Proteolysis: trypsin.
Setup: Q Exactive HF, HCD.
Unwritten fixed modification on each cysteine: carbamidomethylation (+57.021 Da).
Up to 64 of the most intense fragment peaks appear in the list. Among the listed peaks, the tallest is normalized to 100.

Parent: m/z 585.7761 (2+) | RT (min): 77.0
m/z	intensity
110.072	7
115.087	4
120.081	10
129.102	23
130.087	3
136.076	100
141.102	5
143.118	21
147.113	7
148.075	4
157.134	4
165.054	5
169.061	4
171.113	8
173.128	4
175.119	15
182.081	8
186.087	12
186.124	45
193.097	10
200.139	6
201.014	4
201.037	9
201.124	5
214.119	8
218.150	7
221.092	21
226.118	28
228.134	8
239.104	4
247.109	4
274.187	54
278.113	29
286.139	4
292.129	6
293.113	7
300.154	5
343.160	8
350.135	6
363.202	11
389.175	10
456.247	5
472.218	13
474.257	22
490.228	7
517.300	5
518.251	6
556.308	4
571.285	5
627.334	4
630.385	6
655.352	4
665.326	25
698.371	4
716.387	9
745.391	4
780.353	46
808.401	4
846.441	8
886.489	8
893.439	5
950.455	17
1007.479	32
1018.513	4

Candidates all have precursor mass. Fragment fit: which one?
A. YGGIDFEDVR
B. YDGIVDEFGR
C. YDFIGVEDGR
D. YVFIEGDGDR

Option A.

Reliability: 99%
What each peak is:
y1 +R 175.119
y2 +V 274.187
y5 +FED 665.326
y6 +D 780.353
y7 +I 893.439
y8 +G 950.455
y9 +G 1007.479
b2 +YG 221.092
b3 +G 278.113
a2 193.097
int(GI-CO) 143.118
int(GI) 171.113
int(GGI) 228.134
int(GID) 286.139
int(GGID) 343.160
F immonium 120.081
Y immonium 136.076